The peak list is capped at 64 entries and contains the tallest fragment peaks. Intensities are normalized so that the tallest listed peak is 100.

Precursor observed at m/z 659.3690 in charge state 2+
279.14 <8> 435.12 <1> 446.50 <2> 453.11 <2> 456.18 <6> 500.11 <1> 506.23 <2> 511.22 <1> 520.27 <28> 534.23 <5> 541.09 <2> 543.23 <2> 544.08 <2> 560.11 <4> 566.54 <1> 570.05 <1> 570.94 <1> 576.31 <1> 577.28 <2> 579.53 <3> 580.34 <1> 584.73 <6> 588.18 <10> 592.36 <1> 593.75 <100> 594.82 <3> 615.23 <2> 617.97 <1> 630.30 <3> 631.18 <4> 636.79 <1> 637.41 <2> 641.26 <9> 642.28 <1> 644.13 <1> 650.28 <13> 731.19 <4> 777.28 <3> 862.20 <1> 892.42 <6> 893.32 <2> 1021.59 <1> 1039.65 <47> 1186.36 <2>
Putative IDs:
* [TMT6plex]-LLSSFDFFL	high
Mods: a TMT 6/10/11-plex tag on the N-terminus; Chemical formula: C63[13C]4H97N10[15N]O16; Mass error: +1.2 ppm; Backbone bonds with an ion: 7 of 8; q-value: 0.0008; Protein: Ribosomal L1 domain-containing protein 1 (RSL1D1, O76021); Order taken from the database: L1-L2
Identified fragments: {"y2": 279.14, "b2": 456.18, "y4": 541.09, "b3": 543.23, "b4": 630.30, "precursor-H2O^2": 650.28, "b5": 777.28, "b6": 892.42, "b6 M+1": 893.32, "b7": 1039.65, "b8": 1186.36}

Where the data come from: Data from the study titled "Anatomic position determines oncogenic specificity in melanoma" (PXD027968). The sample under study is from Homo sapiens. The study asks why CRKL amplification drives acral melanoma and identifies CRKL interaction partners by immunoprecipitation mass spectrometry. A melanoma cell line overexpressing V5-tagged CRKL was compared with one overexpressing untagged CRKL, with anti-V5 pull-downs in replicates combined into one TMT11-plex set. The sample: strain: WM3918; material: melanoma cells; genotype: CRKL overexpression; extract: anti-V5 immunoprecipitation; multiplexed groups: V5-tagged CRKL bait (6 replicates) and untagged CRKL control (5 replicates). The protein sample was treated with trypsin for digestion. Instrument: Orbitrap Fusion Lumos; fragmentation: CID. Fragment m/z values are accurate only to about 0.5.